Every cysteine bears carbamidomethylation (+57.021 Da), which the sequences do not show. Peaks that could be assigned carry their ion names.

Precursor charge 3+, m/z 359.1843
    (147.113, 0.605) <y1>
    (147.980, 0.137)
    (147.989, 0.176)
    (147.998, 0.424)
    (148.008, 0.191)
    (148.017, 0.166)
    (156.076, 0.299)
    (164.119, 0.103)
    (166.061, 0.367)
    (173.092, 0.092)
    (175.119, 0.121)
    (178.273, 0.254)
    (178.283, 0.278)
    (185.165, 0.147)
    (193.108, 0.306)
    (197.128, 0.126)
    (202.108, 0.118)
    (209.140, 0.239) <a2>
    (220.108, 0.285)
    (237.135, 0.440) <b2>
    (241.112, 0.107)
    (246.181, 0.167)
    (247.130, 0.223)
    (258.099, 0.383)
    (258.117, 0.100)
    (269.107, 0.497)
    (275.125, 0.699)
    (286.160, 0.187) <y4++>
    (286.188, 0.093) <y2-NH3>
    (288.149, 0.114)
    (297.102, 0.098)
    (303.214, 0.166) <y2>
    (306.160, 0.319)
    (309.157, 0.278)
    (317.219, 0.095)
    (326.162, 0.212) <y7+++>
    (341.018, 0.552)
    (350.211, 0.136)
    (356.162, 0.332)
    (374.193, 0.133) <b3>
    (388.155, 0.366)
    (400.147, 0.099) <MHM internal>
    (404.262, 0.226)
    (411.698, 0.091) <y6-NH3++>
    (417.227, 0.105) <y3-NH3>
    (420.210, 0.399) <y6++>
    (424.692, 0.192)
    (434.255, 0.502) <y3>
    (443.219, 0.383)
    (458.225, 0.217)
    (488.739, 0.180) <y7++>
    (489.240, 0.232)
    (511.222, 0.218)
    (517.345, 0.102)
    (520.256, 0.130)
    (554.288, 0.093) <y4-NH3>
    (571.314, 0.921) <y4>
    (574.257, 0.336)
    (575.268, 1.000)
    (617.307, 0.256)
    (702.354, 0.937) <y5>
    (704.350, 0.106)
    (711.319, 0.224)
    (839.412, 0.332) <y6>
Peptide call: VHHMHMRK, confident
Formula: C45H74N18O9S2
Theoretical neutral mass: 1074.5328 Da
Share of listed intensity explained: 33%
Cleavages seen: 7 of 7
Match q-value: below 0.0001
Neutral mass: 1074.531 Da

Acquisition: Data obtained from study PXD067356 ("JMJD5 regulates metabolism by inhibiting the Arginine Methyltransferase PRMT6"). Organisms in this study: Homo sapiens and Mus musculus. Sample conditions: genotype: JMJD5 catalytically dead mutant. Enzymatic digestion was performed using trypsin. Acquisition: HCD on Orbitrap Fusion Lumos.